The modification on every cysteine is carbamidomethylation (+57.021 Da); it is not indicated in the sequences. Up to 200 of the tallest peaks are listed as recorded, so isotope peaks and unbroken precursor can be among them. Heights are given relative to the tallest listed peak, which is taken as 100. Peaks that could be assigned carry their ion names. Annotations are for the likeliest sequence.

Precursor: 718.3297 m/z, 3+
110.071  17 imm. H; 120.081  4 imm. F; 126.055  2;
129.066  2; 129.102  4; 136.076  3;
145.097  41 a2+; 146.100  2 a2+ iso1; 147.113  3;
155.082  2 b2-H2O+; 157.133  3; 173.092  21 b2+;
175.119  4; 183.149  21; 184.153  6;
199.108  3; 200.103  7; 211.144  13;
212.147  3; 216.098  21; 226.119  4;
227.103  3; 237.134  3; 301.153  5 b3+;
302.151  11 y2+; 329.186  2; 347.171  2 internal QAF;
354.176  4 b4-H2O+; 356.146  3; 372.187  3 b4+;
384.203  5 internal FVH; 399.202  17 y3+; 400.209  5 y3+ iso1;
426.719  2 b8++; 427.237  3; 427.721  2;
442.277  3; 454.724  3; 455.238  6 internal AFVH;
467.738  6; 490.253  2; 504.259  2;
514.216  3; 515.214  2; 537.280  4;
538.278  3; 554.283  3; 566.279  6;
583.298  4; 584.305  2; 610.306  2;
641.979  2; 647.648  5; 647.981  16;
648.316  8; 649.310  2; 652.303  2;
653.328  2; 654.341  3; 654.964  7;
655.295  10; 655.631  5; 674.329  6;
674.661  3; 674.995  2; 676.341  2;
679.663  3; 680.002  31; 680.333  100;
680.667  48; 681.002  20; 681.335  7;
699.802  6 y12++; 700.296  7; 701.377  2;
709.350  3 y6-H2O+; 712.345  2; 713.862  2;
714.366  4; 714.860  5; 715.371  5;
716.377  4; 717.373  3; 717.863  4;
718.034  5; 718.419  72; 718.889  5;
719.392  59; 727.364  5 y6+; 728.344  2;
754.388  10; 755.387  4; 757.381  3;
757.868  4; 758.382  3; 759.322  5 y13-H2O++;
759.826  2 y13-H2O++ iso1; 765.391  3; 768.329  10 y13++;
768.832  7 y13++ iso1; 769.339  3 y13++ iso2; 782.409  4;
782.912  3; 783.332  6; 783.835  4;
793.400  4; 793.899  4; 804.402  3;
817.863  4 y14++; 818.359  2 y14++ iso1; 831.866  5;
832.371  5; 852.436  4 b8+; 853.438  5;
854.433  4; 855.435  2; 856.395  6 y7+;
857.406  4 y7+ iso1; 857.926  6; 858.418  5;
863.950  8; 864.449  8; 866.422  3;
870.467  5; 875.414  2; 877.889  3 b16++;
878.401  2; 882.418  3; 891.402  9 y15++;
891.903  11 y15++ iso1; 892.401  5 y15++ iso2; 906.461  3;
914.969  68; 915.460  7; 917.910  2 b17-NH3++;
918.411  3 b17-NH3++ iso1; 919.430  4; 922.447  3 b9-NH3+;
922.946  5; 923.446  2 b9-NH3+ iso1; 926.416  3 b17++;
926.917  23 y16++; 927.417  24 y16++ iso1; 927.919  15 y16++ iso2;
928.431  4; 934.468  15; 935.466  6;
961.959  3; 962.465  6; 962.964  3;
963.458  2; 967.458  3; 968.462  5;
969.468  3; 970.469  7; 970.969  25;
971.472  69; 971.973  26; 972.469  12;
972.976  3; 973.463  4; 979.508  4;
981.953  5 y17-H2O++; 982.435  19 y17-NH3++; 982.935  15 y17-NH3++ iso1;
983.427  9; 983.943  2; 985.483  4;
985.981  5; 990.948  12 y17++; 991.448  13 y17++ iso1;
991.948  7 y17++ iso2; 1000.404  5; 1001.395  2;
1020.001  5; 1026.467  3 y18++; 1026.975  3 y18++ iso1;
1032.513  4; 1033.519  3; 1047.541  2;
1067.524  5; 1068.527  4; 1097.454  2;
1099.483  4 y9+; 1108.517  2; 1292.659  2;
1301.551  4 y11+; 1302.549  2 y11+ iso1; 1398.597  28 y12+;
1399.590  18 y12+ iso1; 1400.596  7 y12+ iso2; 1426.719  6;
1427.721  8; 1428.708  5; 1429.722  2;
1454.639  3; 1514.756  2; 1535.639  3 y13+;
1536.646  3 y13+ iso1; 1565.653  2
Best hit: TAQAFVHPSDQDEGRDPPW - 0.99
Modifications: none
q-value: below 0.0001
From protein: tRNA (guanine(6)-N(2))-methyltransferase THUMP3 (Thumpd3, P97770)
Position in protein: 487-505
Precursor neutral mass: 2151.967 Da
Residues whose order the peaks leave open: S9-D10, Q11-D12, G14-D16, P18-W19
Further peaks fit a co-eluting peptide: LPPEEASPYVVDHGESGPLR (3+), giving y1+ at 175.119, b2+ at 211.144, y4+ at 442.277, b5+ at 566.279, y7+ at 715.371, y9+ at 967.458

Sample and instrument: Species sampled: Mus musculus. Conditions of this sample: material: primary myoblasts; genotype: floxed control (Tnf flox); time: 2 days differentiation; extract: cytoplasmic protein fraction. Digestion was done with trypsin. Spectra from Orbitrap Exploris 480, fragmentation method HCD.